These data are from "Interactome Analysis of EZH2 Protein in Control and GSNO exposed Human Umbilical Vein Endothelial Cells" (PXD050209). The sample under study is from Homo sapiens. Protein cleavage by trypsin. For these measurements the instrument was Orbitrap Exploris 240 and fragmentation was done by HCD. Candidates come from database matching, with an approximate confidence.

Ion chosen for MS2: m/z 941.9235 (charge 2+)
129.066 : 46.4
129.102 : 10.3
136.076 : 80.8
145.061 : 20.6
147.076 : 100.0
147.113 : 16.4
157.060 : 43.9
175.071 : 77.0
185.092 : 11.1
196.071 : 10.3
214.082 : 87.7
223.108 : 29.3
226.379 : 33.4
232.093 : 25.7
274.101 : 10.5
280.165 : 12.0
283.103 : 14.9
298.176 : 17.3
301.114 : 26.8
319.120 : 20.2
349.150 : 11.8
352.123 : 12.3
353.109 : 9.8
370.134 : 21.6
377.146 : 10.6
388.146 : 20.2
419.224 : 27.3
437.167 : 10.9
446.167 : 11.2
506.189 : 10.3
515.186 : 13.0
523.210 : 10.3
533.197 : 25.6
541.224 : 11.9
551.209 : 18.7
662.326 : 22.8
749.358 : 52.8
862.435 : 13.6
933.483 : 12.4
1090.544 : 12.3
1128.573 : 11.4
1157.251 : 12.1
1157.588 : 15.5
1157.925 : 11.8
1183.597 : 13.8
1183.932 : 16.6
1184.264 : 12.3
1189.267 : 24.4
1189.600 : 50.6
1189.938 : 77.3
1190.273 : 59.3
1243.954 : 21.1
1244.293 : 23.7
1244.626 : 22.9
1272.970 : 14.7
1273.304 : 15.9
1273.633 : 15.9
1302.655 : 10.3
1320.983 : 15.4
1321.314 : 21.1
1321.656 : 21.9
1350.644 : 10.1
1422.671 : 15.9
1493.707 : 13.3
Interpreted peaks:
749.358  y7
419.224  y4
662.326  y6
147.113  y1
1422.671  y13
862.435  y8
1493.707  y14
129.102  y1-H2O
Possible sequences:
- SC[Carbamidomethyl]AAAGTEC[Carbamidomethyl]LISGWGNTK, 0.90
Calculated mass: 1881.8349 Da | Precursor mass error: -1.3 ppm | Explained intensity: 11% | Bond coverage: 7 of 17 | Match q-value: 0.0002 | Protein: Trypsin (P00761)